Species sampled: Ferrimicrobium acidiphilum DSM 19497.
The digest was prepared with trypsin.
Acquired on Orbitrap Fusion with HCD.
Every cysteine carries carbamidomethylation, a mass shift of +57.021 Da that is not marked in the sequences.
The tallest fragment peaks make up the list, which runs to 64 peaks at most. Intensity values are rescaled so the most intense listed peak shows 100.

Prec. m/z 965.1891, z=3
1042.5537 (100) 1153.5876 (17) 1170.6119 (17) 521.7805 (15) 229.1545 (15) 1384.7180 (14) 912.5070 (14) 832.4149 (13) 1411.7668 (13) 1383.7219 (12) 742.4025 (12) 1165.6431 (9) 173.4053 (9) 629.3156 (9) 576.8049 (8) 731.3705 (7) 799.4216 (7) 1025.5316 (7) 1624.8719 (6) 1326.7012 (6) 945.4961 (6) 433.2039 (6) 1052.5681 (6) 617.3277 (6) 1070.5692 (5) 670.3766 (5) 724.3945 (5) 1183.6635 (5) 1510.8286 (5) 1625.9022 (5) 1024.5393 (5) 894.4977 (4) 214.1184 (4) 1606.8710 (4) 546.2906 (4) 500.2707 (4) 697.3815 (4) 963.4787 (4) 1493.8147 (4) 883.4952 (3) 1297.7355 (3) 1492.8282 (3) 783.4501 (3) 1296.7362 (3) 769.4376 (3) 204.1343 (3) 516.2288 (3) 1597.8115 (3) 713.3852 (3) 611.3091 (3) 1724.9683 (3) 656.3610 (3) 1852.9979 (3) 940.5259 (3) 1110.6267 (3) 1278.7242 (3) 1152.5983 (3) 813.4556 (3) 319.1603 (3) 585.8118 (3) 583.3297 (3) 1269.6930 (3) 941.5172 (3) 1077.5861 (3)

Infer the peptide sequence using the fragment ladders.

A neutral mass of 2892.545 Da follows from the precursor at m/z 965.1891 with charge 3+.

In the y series, reading runs from the C-terminus and begins at water plus a proton (19.018):
y2 204.1343: +185.1165 = possibly G + K
y3 319.1603: +115.0260 = D
y4 433.2039: +114.0436 = N
y5 546.2906: +113.0867 = L/I
y6 617.3277: +71.0371 = A
y7 731.3705: +114.0428 = N
y8 832.4149: +101.0444 = T
y9 945.4961: +113.0812 = L/I
y10 1042.5537: +97.0576 = P
y11 1170.6119: +128.0582 = Q
y12 1269.6930: +99.0811 = V
y13 1326.7012: +57.0082 = G
y14 1383.7219: +57.0207 = G
y16 1597.8115: +214.0896 = possibly D + V
What remains between the final y ion and the whole peptide (MH+)? 1295.74 = a gap, not read here

Start at 1.007 (a proton) and follow the b series from the N-terminus:
b ion 516.2288: +515.2215 = a gap, not read here
b ion 629.3156: +113.0868 = L/I
b ion 742.4025: +113.0869 = L/I
b ion 799.4216: +57.0191 = G
b ion 912.5070: +113.0854 = L/I
b ion 1070.5692: +158.0622 = possibly A + S, or G + T
b ion 1183.6635: +113.0943 = L/I
b ion 1296.7362: +113.0727 = L/I
b ion 1411.7668: +115.0306 = D
b ion 1510.8286: +99.0618 = V
b ion 1624.8719: +114.0433 = possibly N, or G + G

The steps fix <gap 515.2215>LLGL<gap 158.0622>LLDVGGVQPLTNALND<gap 185.1165>, where a mass stands for residues that they leave open. Leu and Ile weigh the same, so both are written L.

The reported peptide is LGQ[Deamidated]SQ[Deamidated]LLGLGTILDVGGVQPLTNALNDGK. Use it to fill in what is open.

LGQ[Deamidated]SQ[Deamidated] weighs 515.223, for the gap of 515.2215.
GT weighs 158.069, for the gap of 158.0622.
GK weighs 185.116, for the gap of 185.1165.
Peptide mass: 2892.544 Da (calculated).

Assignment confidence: fairly confident, 95%
Annotated peaks:
y2 204.1343
int(VGG) 214.1184
y3 319.1603
y4 433.2039
b5 516.2288
y10(2+) 521.7805
y5 546.2906
y11-18(2+) 576.8049
y11(2+) 585.8118
b6-18 611.3091
y6 617.3277
b6 629.3156
b7-18 724.3945
y7 731.3705
b7 742.4025
b8 799.4216
y8 832.4149
b9-18 894.4977
b9 912.5070
y9 945.4961
y10-18 1024.5393
y10-17 1025.5316
y10 1042.5537
b11-18 1052.5681
b11 1070.5692
y11-18 1152.5983
y11-17 1153.5876
b12-18 1165.6431
y11 1170.6119
b12 1183.6635
y12 1269.6930
b13-18 1278.7242
b13 1296.7362
b13 isotope 1297.7355
y13 1326.7012
y14 1383.7219
y14 isotope 1384.7180
b14 1411.7668
b15-18 1492.8282
b15-17 1493.8147
b15 1510.8286
y16 1597.8115
b17-18 1606.8710
b17 1624.8719